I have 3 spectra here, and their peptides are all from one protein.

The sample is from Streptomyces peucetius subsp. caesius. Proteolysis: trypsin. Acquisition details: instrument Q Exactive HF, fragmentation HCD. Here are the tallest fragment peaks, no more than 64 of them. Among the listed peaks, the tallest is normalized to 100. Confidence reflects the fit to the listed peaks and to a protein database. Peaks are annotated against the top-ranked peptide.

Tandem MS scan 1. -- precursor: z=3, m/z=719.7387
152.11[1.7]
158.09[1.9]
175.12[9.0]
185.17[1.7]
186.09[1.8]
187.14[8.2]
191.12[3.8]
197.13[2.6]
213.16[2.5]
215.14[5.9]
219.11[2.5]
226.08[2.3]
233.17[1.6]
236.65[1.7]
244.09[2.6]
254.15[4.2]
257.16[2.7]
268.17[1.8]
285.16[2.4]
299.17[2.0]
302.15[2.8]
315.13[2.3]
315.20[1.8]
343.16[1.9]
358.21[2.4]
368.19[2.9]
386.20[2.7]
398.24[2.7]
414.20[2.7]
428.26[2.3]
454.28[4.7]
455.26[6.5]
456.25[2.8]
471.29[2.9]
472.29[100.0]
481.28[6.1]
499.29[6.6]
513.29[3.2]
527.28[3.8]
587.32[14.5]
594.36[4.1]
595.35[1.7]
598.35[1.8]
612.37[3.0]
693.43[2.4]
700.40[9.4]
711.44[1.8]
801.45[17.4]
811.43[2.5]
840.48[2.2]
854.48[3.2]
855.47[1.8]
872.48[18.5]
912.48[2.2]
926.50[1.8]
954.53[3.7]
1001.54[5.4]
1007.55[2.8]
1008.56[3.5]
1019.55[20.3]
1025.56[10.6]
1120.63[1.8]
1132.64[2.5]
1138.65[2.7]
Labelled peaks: 175.12 y1 +R, 472.29 y4 +PTV, 236.65 y4++, 587.32 y5 +D, 700.40 y6 +L, 801.45 y7 +T, 872.48 y8 +A, 1019.55 y9 +F, 1132.64 y10 +L, 215.14 b2 +LT, 499.29 b6, 612.37 b7 +L, 711.44 b8 +V, 840.48 b9 +E, 954.53 b10 +N, 1025.56 b11 +A, 1138.65 b12 +L, 158.09 y1-NH3, 257.16 y2-NH3, 358.21 y3-NH3, 454.28 y4-H2O, 455.26 y4-NH3, 285.16 y5-H2O++, 854.48 y8-H2O, 855.47 y8-NH3, 1001.54 y9-H2O, 197.13 b2-H2O, 254.15 b3-H2O, 481.28 b6-H2O, 594.36 b7-H2O, 693.43 b8-H2O, 1007.55 b11-H2O, 1120.63 b12-H2O, 187.14 a2, 471.29 a6, 185.17 VL-CO internal, 186.09 NA internal, 191.12 FA-CO internal, 213.16 VL internal, 219.11 FA internal, 226.08 EN-H2O internal, 244.09 EN internal, 299.17 NAL internal, 315.13 ENA internal, 343.16 VEN internal, 414.20 VENA internal
Likeliest peptide: LTGAGVLVENALFATLDPTVR (confidence 0.99)

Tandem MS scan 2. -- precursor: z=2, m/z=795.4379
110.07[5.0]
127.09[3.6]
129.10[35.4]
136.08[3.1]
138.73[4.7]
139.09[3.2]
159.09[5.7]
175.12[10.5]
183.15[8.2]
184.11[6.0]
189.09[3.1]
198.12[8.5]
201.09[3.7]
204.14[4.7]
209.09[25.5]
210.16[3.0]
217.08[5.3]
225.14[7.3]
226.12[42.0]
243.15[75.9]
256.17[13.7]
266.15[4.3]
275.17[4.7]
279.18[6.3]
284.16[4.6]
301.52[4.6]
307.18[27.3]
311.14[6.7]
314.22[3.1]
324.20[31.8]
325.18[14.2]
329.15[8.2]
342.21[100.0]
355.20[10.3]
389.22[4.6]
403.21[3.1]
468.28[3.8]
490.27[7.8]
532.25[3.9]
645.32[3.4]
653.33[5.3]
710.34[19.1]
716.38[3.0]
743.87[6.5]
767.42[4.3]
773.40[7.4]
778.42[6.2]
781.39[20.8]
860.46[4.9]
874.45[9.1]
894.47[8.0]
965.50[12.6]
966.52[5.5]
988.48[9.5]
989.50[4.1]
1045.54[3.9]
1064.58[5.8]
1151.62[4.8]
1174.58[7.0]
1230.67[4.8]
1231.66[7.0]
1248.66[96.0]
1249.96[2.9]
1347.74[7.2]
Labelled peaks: 204.14 y2 +GK, 275.17 y3 +A, 389.22 y4 +N, 490.27 y5 +T, 653.33 y6 +Y, 710.34 y7 +G, 781.39 y8 +A, 894.47 y9 +I, 965.50 y10 +A, 1064.58 y11 +V, 1151.62 y12 +S, 1248.66 y13 +P, 1347.74 y14 +V, 243.15 b2 +NK, 342.21 b3 +V, 129.10 y1-H2O, 1230.67 y13-H2O, 1231.66 y13-NH3, 225.14 b2-H2O, 226.12 b2-NH3, 324.20 b3-H2O, 325.18 b3-NH3, 314.22 a3, 256.17 AIA internal, 266.15 VPS-H2O internal, 284.16 VPS internal, 355.20 PSVA internal, 468.28 PSVAI internal, 136.08 imm(Y)
Likeliest peptide: NKVPSVAIAGYTNAGK (confidence 0.99)

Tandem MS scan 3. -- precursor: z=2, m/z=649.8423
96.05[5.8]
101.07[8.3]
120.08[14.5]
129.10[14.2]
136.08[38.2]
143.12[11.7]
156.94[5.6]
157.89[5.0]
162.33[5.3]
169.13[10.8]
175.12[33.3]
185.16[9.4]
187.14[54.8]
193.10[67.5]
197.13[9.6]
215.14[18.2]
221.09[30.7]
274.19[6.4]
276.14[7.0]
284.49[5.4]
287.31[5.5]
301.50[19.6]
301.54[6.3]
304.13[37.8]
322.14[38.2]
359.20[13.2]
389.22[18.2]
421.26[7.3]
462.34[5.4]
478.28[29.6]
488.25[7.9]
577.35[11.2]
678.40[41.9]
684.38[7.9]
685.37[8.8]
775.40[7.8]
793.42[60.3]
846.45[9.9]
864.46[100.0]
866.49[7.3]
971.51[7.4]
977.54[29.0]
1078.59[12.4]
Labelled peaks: 175.12 y1 +R, 274.19 y2 +V, 421.26 y3 +F, 478.28 y4 +G, 577.35 y5 +V, 678.40 y6 +T, 793.42 y7 +D, 864.46 y8 +A, 977.54 y9 +L, 1078.59 y10 +T, 221.09 b2 +GY, 322.14 b3 +T, 846.45 y8-H2O, 304.13 b3-H2O, 488.25 b5-H2O, 193.10 a2, 187.14 TL-CO internal, 197.13 TL-H2O internal, 215.14 TL internal, 120.08 imm(F), 136.08 imm(Y)
Likeliest peptide: GYTLADTVGFVR (confidence 0.99)

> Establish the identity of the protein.
GTPase HflX (hflX, A0ABY6ID03).

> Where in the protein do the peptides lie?
NKVPSVAIAGYTNAGK (272-287), LTGAGVLVENALFATLDPTVR (294-314), GYTLADTVGFVR (323-334).

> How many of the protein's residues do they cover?
That is 49 of 496 residues, so 10%.